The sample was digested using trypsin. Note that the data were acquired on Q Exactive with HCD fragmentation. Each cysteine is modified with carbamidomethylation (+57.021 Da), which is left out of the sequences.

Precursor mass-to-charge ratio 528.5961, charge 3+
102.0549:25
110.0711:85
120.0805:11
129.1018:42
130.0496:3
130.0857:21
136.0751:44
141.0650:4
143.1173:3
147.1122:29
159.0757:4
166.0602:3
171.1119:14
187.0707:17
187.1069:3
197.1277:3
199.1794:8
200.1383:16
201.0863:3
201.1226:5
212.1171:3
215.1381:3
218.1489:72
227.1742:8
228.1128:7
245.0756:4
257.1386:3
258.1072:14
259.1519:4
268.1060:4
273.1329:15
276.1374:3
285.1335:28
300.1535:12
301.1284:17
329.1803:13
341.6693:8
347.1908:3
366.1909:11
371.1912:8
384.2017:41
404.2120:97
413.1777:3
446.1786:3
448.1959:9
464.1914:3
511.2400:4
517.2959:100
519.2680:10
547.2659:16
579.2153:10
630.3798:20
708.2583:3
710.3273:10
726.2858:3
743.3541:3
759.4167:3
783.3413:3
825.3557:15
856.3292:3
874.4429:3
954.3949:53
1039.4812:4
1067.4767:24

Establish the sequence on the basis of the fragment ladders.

Neutral precursor mass: 1582.766 Da, from m/z 528.5961 at charge 3+.

Start at 19.018 (water plus a proton) and follow the y series from the C-terminus:
y1 147.1122: +128.0944 = K
y2 218.1489: +71.0367 = A
y3 347.1908: +129.0419 = E
y4 404.2120: +57.0212 = G
y5 517.2959: +113.0839 = L/I
y6 630.3798: +113.0839 = L/I
y7 759.4167: +129.0369 = E
y8 874.4429: +115.0262 = D
What is left from the last y ion to MH+: 709.33 = a stretch that the mass alone does not identify

b ladder (N-terminus first), start = proton (1.007):
b? 384.2017: +383.1944 = a stretch that the mass alone does not identify
b? 547.2659: +163.0642 = Y
b? 710.3273: +163.0614 = Y
b? 825.3557: +115.0284 = D
b? 954.3949: +129.0392 = E
b? 1067.4767: +113.0818 = L/I

So far the sequence reads <gap 383.1944>YYDELLGEAK, with masses in place of the unread parts. L is written for L/I.

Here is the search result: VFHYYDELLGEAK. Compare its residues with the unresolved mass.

383.1944 Da is VFH, whose residues add up to 383.196.
Total: 1582.767 Da calculated, 1582.766 Da from the precursor.

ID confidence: 0.99
Peak identities:
| m/z | ion |
|---|---|
| 102.0549 | immonium E |
| 110.0711 | immonium H |
| 120.0805 | immonium F |
| 129.1018 | y1-H2O |
| 130.0857 | y1-NH3 |
| 136.0751 | immonium Y |
| 143.1173 | internal-LG-CO |
| 147.1122 | y1 |
| 159.0757 | internal-GE-CO |
| 171.1119 | internal-LG |
| 187.0707 | internal-GE |
| 199.1794 | internal-LL-CO |
| 200.1383 | y2-H2O |
| 201.0863 | internal-EA |
| 201.1226 | y2-NH3 |
| 218.1489 | y2 |
| 227.1742 | internal-LL |
| 245.0756 | internal-DE |
| 257.1386 | internal-FH-CO |
| 258.1072 | internal-GEA |
| 259.1519 | y5 2+ |
| 273.1329 | internal-HY-CO |
| 285.1335 | internal-FH |
| 300.1535 | internal-LGE |
| 301.1284 | internal-HY |
| 329.1803 | y3-H2O |
| 347.1908 | y3 |
| 366.1909 | b3-H2O |
| 371.1912 | internal-LGEA |
| 384.2017 | b3 |
| 404.2120 | y4 |
| 413.1777 | b6 2+ |
| 448.1959 | internal-FHY |
| 464.1914 | internal-HYY |
| 517.2959 | y5 |
| 519.2680 | a4 |
| 547.2659 | b4 |
| 579.2153 | internal-HYYD |
| 630.3798 | y6 |
| 710.3273 | b5 |
| 759.4167 | y7 |
| 825.3557 | b6 |
| 874.4429 | y8 |
| 954.3949 | b7 |
| 1039.4812 | a8 |
| 1067.4767 | b8 |